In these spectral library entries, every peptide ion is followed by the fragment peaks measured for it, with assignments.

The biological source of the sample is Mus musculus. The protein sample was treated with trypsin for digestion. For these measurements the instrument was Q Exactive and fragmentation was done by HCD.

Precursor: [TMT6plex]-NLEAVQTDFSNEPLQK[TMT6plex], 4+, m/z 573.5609
657.376|100.0 b4+,
376.275|93.1 y1+,
586.339|70.9 b3+,
504.333|69.3 y2+,
120.081|64.1 Imm-F,
230.170|58.9 intact tag,
714.470|45.8 y4+,
756.444|39.9 b5+,
248.180|38.7,
110.071|34.7,
288.203|28.3,
491.301|28.1,
102.055|26.1 Imm-E,
457.296|24.0 b2+,
183.149|23.6 int(PL-CO),
101.071|23.3 Imm-Q,
487.307|21.4 y2-NH3+,
617.419|19.3 y3+,
247.107|18.8,
133.043|16.7,
344.212|16.3 b1+,
604.385|15.9,
136.075|14.9,
357.738|14.4 y4++,
175.119|13.8,
235.107|12.0 int(FS),
361.150|10.8,
211.144|9.4 int(PL),
629.382|7.9 a4+,
463.307|7.7,
244.092|7.3 int(NE),
226.082|7.1 int(NE-H2O),
884.504|7.0 b6+,
243.665|7.0,
217.082|6.9 int(TD),
1100.575|6.9 b8+,
244.157|6.8 y2-NH3++,
202.082|6.6 int(SN),
486.325|6.5 y2-H2O+,
558.344|6.5 a3+,
186.087|6.4,
429.302|6.3 a2+,
327.129|6.2 int(QTD-H2O),
490.319|6.0,
331.124|5.9 int(SNE),
185.055|5.9,
577.641|5.9,
228.134|5.8 int(VQ),
487.269|5.8,
143.118|5.7,
728.449|5.6 a5+,
541.786|5.5,
171.076|5.5,
293.673|5.0,
343.140|4.8,
314.097|4.8,
656.369|4.8,
213.087|4.7,
768.452|4.7,
345.139|4.7 int(QTD),
212.103|4.7,
329.193|4.6,
310.103|4.5,
534.293|4.5
Reliability: very high, 99%

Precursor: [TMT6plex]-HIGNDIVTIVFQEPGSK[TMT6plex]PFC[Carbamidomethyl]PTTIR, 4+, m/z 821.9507
383.705|100.0 b5++,
230.170|84.9 intact tag,
531.300|66.6 b8-H2O++,
795.436|66.6 y12++,
376.275|53.9,
743.111|52.9,
120.081|39.4 Imm-F,
561.355|39.3,
136.076|36.4,
248.181|35.0,
720.905|34.1,
440.248|32.5 b6++,
766.403|30.2 b5+,
426.250|28.7,
110.071|28.2 Imm-H,
175.119|21.5 y1+,
777.448|20.3,
991.501|18.9 y8+,
997.521|18.3 y15++,
367.229|16.5 b1+,
504.333|14.7,
879.487|14.7 b6+,
755.449|14.4,
471.313|14.4,
101.071|12.7 Imm-Q,
489.782|12.7 b7++,
1061.589|12.2 b8-H2O+,
217.133|12.1 int(PF-CO),
133.043|11.5 Imm-C(cam),
489.359|10.9,
215.139|10.8 int(TI),
473.328|10.6,
701.395|10.4,
245.128|10.1 int(PF),
931.517|9.7,
1047.052|9.6 y16++,
540.304|9.6 b8++,
674.439|9.3,
183.149|9.3,
685.388|9.1,
102.055|8.9 Imm-E,
276.134|8.7 int(FQ),
301.208|8.7,
243.134|8.6,
850.953|8.5 y13-H2O++,
1589.871|8.5 y12+,
706.909|8.5,
543.334|8.4,
201.123|8.4 int(VT),
477.323|8.0,
923.987|7.8 y14++,
480.313|7.6 b2+,
655.362|7.6,
187.144|7.5 int(TI-CO),
227.102|7.4 int(EP),
642.936|7.4,
1031.558|7.4,
210.025|7.2,
1101.601|7.1,
858.444|7.0,
447.311|6.9,
326.192|6.9 b4++,
1037.116|6.9,
197.128|6.8 int(TI-H2O)
Reliability: very high, 99%

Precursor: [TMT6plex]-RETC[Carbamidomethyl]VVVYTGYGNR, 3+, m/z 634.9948
110.071|100.0,
136.076|74.1 Imm-Y,
424.236|69.1,
175.119|62.9 y1+,
272.171|61.5,
230.170|46.3 intact tag,
487.767|46.1 b6++,
830.377|41.5 y7+,
388.699|35.7 b4++,
438.233|34.0 b5++,
376.275|33.5,
667.314|30.9 y6+,
929.446|26.0 y8+,
374.702|22.5,
566.268|22.2 y5+,
537.302|22.1 b7++,
248.180|21.8,
531.977|17.6,
473.770|17.5,
133.043|16.7 Imm-C(cam),
847.465|16.2 a5+,
974.527|15.7 b6+,
158.092|15.6 y1-NH3+,
487.271|14.3,
875.460|13.9 b5+,
102.055|12.4 Imm-E,
494.693|12.4,
112.087|10.9 Imm-R-NH3,
820.421|10.8,
759.367|10.4,
946.533|10.2 a6+,
560.806|10.0,
120.081|9.8,
503.285|9.7,
1028.512|9.6 y9+,
290.146|9.3,
657.358|9.2,
437.742|8.8,
390.201|8.7,
101.071|8.6,
539.339|8.5,
447.312|8.1,
600.356|7.4,
1045.601|7.4 a7+,
626.328|7.2,
115.087|7.1,
507.754|6.9,
792.423|6.9,
329.156|6.8 y3-NH3+,
244.163|6.6,
509.246|6.5 y4+,
618.833|6.4 b8++,
394.672|6.3,
343.194|6.3,
116.071|6.2,
1073.595|6.2 b7+,
858.434|6.2 b5-NH3+,
247.108|6.1 int(YT-H2O),
728.412|5.9,
265.118|5.8 int(YT),
255.145|5.8,
531.640|5.8,
155.081|5.7,
312.129|5.6
Reliability: very high, 99%

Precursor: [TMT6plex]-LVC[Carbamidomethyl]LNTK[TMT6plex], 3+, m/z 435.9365
442.322|100.0 b2+,
230.170|81.7 intact tag,
343.254|76.5 b1+,
133.043|74.1 Imm-C(cam),
376.275|55.6 y1+,
602.353|46.3 b3+,
120.081|41.7,
110.071|41.1,
248.180|34.0,
477.323|31.0 y2+,
511.343|30.5,
116.017|29.6,
574.337|27.0 y3-NH3+,
459.347|23.1,
315.259|22.5 a1+,
402.254|16.5,
591.365|16.3 y3+,
604.362|15.0,
457.297|14.0,
414.327|12.4 a2+,
573.356|11.9 y3-H2O+,
175.119|11.0,
264.670|9.0,
138.055|6.9,
487.307|6.9,
687.427|6.5 y4-NH3+,
183.149|6.4,
136.075|6.4,
246.127|6.1,
528.333|6.0,
188.160|5.0,
575.358|4.7,
556.327|4.4,
576.370|4.0,
176.159|4.0,
272.191|4.0,
173.149|3.9,
1033.223|3.8,
507.315|3.8,
207.667|3.6,
715.435|3.6 b4+,
136.039|3.6,
175.156|3.5,
342.250|3.5,
1031.580|3.5,
157.125|3.5,
661.587|3.5,
186.153|3.4,
1034.055|3.4,
659.904|3.3,
473.328|3.3,
229.167|3.2,
183.112|3.2,
458.124|3.2,
233.164|3.1,
110.024|3.1,
458.160|3.1,
445.242|3.1,
228.134|3.0 int(LN),
661.162|3.0,
1030.770|3.0,
546.382|2.9,
203.658|2.9,
258.413|2.9
Reliability: very high, 98%